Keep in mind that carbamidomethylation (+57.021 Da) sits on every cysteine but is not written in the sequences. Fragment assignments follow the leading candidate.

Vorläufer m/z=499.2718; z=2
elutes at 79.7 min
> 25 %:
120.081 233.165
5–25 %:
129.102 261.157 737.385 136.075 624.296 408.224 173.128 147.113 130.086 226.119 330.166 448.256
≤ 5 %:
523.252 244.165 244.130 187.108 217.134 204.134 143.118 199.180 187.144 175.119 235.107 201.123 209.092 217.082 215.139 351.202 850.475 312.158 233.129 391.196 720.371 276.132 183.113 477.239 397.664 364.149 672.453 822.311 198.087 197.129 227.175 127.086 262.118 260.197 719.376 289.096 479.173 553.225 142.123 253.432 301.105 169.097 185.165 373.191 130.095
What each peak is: [(147.113, "y1+"), (408.224, "y3+"), (523.252, "y4+"), (624.296, "y5+"), (850.475, "y7+"), (261.157, "b2+"), (737.385, "b6+"), (129.102, "y1-H2O+"), (130.086, "y1-NH3+"), (244.130, "y2-NH3+"), (391.196, "y3-NH3+"), (719.376, "b6-H2O+"), (233.165, "a2+"), (187.144, "internal LT-CO"), (197.129, "internal LT-H2O"), (199.180, "internal LL-CO"), (215.139, "internal LT"), (217.082, "internal TD"), (227.175, "internal LL"), (262.118, "internal FN"), (330.166, "internal LTD"), (364.149, "internal TDF"), (120.081, "immonium F")]
Assignment: FLLTDFNK 0.99
Molecular formula: C48H72N10O13
Monoisotopic mass: 996.5280 Da
Precursor error: +1.0 ppm
Matched intensity: 71%
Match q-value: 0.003
Residues the ladder does not order: none

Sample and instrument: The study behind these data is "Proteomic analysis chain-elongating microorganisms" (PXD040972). Cleavage enzyme: trypsin. Setup: Q Exactive, HCD.